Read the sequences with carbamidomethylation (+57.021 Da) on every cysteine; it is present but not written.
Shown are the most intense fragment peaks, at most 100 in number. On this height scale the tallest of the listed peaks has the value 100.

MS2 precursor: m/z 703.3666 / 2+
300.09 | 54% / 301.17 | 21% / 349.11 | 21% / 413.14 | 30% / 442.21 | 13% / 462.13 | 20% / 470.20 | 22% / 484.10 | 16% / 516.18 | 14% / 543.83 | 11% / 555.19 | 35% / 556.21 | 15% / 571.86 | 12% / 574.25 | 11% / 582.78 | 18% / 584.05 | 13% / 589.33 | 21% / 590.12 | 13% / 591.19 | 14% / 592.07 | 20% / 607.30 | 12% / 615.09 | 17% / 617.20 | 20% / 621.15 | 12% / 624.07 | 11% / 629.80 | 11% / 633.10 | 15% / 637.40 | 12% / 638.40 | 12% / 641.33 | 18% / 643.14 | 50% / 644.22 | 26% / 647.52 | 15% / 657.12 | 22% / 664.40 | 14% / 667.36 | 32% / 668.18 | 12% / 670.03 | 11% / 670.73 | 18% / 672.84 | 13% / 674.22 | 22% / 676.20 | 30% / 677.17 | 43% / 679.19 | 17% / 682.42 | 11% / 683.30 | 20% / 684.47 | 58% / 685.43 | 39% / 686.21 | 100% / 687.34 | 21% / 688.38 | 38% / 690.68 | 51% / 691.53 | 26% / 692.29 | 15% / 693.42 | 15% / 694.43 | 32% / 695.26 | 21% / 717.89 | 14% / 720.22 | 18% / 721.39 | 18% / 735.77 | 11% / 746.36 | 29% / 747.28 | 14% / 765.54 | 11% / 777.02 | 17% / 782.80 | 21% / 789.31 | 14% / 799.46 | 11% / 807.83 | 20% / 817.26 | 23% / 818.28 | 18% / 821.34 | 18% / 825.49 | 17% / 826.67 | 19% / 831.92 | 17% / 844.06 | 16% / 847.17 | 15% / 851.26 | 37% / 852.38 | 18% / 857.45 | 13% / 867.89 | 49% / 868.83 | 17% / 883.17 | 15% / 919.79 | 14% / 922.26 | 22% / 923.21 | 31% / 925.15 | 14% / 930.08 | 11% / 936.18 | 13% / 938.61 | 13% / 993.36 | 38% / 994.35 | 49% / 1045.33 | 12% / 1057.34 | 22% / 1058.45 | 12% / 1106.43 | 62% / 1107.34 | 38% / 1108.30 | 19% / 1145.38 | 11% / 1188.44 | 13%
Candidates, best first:
1. IWLAAMEELMAK | 0.99
PTMs: none
Precursor mass error: +2.9 ppm
Matched intensity: 29%
Bond coverage: 9 of 11
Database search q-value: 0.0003
Neutral mass: 1404.719 Da
Residues whose order the peaks leave open: I1-W2, A11-K12
Peak assignments: b6 at 686.21; y10 at 1106.43; b2 at 300.09; y10 13C at 1107.34; y9 at 993.36; y7 at 851.26; b5 at 555.19; precursor-H2O++ at 694.43; b3 at 413.14; y8 at 922.26; b9 at 1057.34; y3 at 349.11; b6 13C at 687.34; y4 at 462.13; y6 at 720.22; y7 13C at 852.38; b4 at 484.10; b5 13C at 556.21; y5 at 591.19; b10 at 1188.44; b9 13C at 1058.45

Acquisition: The protease used was trypsin. Fragmentation = CID. MS2 resolution: low (0.5 m/z tolerance).